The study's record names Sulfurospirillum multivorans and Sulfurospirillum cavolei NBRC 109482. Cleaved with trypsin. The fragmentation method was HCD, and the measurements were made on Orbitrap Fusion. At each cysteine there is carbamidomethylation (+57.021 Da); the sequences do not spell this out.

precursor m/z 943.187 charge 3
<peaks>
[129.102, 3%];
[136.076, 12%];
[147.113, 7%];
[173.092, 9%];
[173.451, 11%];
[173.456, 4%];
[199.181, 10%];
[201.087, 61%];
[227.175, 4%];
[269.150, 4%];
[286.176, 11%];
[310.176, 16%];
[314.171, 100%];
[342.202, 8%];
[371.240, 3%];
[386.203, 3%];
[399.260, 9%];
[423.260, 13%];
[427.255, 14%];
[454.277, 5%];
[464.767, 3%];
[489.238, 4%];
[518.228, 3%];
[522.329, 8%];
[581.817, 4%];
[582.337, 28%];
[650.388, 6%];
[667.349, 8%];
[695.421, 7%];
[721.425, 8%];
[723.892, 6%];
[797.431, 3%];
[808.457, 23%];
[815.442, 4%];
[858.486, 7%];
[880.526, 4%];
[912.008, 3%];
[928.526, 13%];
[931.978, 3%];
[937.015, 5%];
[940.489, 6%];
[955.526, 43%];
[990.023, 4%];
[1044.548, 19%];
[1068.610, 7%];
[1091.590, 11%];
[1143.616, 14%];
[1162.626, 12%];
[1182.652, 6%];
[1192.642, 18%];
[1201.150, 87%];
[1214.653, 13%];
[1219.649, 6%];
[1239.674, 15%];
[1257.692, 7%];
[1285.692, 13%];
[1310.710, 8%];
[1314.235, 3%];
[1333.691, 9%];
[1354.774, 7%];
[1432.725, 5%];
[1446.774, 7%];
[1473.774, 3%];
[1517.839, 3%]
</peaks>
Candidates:
* AEIIPLSRPYTLYAGNLFSAQVLYK, 99%
Mods: none
Explained intensity: 69%
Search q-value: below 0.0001
From protein: Periplasmic component of nickel/cobalt ECF transporter, NikK (SMUL_1631, A0AA86AMC1)
Position in protein: 140-164
Taxon: Sulfurospirillum multivorans
Precursor neutral mass: 2826.539 Da
Marked peaks: 147.113 -> y1, 310.176 -> y2, 423.260 -> y3, 522.329 -> y4, 650.388 -> y5, 721.425 -> y6, 808.457 -> y7, 955.526 -> y8, 1068.610 -> y9, 1182.652 -> y10, 1239.674 -> y11, 1310.710 -> y12, 1473.774 -> y13, 1201.150 -> y21²⁺, 1257.692 -> y22²⁺, 1314.235 -> y23²⁺, 201.087 -> b2, 314.171 -> b3, 427.255 -> b4, 880.526 -> b8, 1354.774 -> b12, 1517.839 -> b13, 937.015 -> b17²⁺, 129.102 -> y1-H2O, 1143.616 -> y20-H2O²⁺, 1192.642 -> y21-NH3²⁺, 173.092 -> a2, 286.176 -> a3, 399.260 -> a4, 386.203 -> internal SAQV, 454.277 -> internal PLSR, 136.076 -> imm Y
Another precursor seems to contribute: ILDLM[Oxidation]AAVDAYIPNPVR [z=2] - 227.175 -> b2, 342.202 -> b3, 371.240 -> y3, 582.337 -> y5, 695.421 -> y6, 858.486 -> y7, 1044.548 -> y9, 1214.653 -> y11, 1285.692 -> y12, 1432.725 -> y13